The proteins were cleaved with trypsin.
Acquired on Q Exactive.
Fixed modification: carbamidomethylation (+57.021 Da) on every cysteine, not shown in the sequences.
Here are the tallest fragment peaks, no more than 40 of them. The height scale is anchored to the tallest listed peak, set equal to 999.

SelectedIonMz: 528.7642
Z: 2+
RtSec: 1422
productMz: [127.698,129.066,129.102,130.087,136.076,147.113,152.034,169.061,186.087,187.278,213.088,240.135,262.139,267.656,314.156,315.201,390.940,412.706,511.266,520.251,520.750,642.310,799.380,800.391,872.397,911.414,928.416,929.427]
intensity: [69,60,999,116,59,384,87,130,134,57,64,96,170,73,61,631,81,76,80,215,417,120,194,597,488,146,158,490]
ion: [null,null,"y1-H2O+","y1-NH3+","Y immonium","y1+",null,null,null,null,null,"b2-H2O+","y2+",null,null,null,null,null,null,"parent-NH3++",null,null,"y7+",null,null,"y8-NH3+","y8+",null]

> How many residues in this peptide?
Residue count: 9.

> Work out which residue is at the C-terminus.
K, that is, lysine.

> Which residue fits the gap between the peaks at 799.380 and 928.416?
The match is glutamate (E): gap 129.036, residue mass 129.043.

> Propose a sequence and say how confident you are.
1) KETSYSVDK (prob. 0.99)

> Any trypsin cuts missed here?
1: after K1.

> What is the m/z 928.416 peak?
The peak at m/z 928.416 is y8+: the last 8 residues (ETSYSVDK), charge 1+.

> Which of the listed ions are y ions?
y1, y2, y7 and y8.

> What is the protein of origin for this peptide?
MIP22547p1 (Ccy-RA, A0A0D4RRR4), residues 521 to 529; number of other genes with the same peptide: 1.